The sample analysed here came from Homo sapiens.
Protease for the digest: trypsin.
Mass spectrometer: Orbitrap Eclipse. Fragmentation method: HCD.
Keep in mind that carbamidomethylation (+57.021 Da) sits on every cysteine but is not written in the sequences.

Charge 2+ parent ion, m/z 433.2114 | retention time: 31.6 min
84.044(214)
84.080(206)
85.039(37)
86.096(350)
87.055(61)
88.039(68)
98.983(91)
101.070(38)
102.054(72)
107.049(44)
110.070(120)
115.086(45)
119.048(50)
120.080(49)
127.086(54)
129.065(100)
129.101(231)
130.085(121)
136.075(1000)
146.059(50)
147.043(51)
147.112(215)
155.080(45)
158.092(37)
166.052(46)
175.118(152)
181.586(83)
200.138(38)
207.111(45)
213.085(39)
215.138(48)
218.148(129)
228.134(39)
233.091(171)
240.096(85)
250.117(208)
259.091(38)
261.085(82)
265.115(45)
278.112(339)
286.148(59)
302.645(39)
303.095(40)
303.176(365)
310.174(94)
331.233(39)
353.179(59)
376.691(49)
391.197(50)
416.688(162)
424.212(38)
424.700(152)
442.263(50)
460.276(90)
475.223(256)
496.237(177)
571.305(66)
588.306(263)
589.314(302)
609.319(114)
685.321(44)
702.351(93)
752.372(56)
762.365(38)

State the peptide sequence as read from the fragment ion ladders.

For precursor m/z 433.2114 and charge 2+: neutral mass 864.408 Da.

In the y series, reading runs from the C-terminus and begins at water plus a proton (19.018):
y1 175.118: +156.100 = R
y2 303.176: +128.058 = Q
y4 475.223: +172.047 = a gap that may be D + G (this step gives no order)
y5 588.306: +113.083 = L/I
y6 702.351: +114.045 = N
Delta (MH+ - last y): 163.06 = Y

b series read N-terminus first; origin at a proton (1.007):
b2 278.112: +277.105 = a gap that may be N + Y (this step gives no order)
b3 391.197: +113.085 = L/I

Combined: YNL[172.047]QR. These steps give only the mass of each gap. L stands for leucine or isoleucine, which have the same mass.

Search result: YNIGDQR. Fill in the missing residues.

GD accounts for the 172.047 gap (calc. 172.048).
Whole peptide: calculated 864.409 Da, measured 864.408.

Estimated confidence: 0.98
Peak annotations:
mz,ion
175.118,y1 +R
303.176,y2 +Q
475.223,y4 +GD
588.306,y5 +I
702.351,y6 +N
278.112,b2 +YN
391.197,b3 +I
158.092,y1-17
286.148,y2-17
685.321,y6-17
261.085,b2-17
250.117,a2
424.700,prec-17^2+
200.138,int(NI-28)
228.134,int(NI)
84.044,immonium Q-17
86.096,immonium L/I
87.055,immonium N
88.039,immonium D
101.070,immonium Q
136.075,immonium Y